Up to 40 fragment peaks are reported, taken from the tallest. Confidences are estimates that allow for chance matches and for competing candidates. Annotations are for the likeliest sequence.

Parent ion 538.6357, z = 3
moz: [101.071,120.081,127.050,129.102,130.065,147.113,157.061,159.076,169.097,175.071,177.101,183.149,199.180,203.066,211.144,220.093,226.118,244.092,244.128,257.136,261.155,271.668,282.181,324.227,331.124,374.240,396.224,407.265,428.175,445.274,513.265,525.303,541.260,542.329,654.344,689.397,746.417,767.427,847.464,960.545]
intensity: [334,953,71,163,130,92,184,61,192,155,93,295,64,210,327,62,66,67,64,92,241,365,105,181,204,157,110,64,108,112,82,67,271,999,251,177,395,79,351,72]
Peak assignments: 101.071 = Q immonium, 120.081 = F immonium, 129.102 = y1-H2O, 147.113 = y1, 159.076 = int TG, 169.097 = int PA, 175.071 = a2, 183.149 = int PI-CO, 203.066 = b2, 211.144 = int PI, 226.118 = int QP, 244.092 = int DQ, 244.128 = y2-NH3, 261.155 = y2, 271.668 = y5++, 282.181 = int PAL, 324.227 = int PII, 331.124 = b3, 374.240 = y3, 396.224 = int PALN, 428.175 = b4, 445.274 = y4, 513.265 = a5, 525.303 = y5-NH3, 541.260 = b5, 542.329 = y5, 654.344 = b6, 689.397 = y6, 746.417 = y7, 767.427 = b7, 847.464 = y8, 960.545 = y9
First choice: SDQPIILTGFPALNK [99%]
Modified residues: none | Molecular formula: C74H120N18O22 | Calculated monoisotopic mass: 1612.8825 Da | Precursor mass error: +1.7 ppm | Bonds covered: 13 of 14 | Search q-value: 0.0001 | From protein: Uncharacterized protein (AXG93_399s1250, A0A176WL04) | Protein positions: 1741-1755 | Protein's organism: Marchantia polymorpha | Observed mass: 1612.885 Da

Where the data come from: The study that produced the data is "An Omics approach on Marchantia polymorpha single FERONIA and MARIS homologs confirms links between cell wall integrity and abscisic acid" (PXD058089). Source species: Marchantia polymorpha. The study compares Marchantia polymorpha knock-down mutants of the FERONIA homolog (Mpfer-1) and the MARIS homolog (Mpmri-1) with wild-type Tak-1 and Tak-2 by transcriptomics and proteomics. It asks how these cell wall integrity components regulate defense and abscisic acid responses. Sample details: run type: fraction series; material: thallus with rhizoids; pooled conditions: Tak-1, Tak-2, Mpfer-1, Mpmri-1; extract: strong cation exchange fractionation; fraction: SCX fraction 5. The digest was prepared with trypsin. The instrument in this experiment was Q Exactive Plus; ions were fragmented by HCD.